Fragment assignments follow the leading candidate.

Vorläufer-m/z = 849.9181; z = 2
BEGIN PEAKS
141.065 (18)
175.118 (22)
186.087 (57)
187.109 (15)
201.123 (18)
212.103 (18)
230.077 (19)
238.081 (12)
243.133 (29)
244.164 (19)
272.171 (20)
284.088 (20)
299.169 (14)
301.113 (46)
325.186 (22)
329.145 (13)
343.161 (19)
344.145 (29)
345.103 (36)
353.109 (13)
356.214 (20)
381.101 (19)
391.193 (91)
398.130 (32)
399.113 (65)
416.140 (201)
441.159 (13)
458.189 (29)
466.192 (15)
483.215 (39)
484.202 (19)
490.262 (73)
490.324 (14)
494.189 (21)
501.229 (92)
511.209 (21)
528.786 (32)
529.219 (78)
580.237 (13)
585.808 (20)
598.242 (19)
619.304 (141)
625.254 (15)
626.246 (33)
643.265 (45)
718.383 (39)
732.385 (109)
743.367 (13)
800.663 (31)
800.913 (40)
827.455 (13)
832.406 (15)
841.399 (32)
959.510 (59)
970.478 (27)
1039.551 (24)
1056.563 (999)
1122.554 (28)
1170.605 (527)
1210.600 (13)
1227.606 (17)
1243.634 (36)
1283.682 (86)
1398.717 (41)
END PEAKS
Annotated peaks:
ion	m/z
y1	175.118
y3	391.193
y4	490.262
y5	619.304
y6	732.385
y8	959.510
y9	1056.563
y9 2+	528.786
y10	1170.605
y10 2+	585.808
y11	1283.682
y12	1398.717
b2	186.087
b3	301.113
b4	416.140
b5	529.219
b6	643.265
y7-H2O	827.455
b3-NH3	284.088
b4-H2O	398.130
b4-NH3	399.113
b5-H2O	511.209
b6-H2O	625.254
b6-NH3	626.246
a5	501.229
prec-NH3 2+	841.399
int(VS)	187.109
int(NP)	212.103
int(ND)	230.077
int(IE)	243.133
int(INP)	325.186
int(DIN)	343.161
int(DDI)	344.145
int(NDD)	345.103
int(LIE)	356.214
int(NDDI)	458.189
ID: ANDDINPNLIEVSER - 0.99
Chemical formula: C70H115N21O28
Explained intensity: 84%
Backbone bonds with an ion: 11 of 14
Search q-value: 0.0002
Stretches of unproven order: A1-N2, N8-L9, S13-E14

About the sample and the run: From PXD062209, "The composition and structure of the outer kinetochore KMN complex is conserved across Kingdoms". Sample origin: Arabidopsis thaliana. Conditions of this sample: material: cell suspension culture; extract: GSrhino affinity purification, on-bead digest. The proteins were cleaved with trypsin. Note that the instrument was Q Exactive.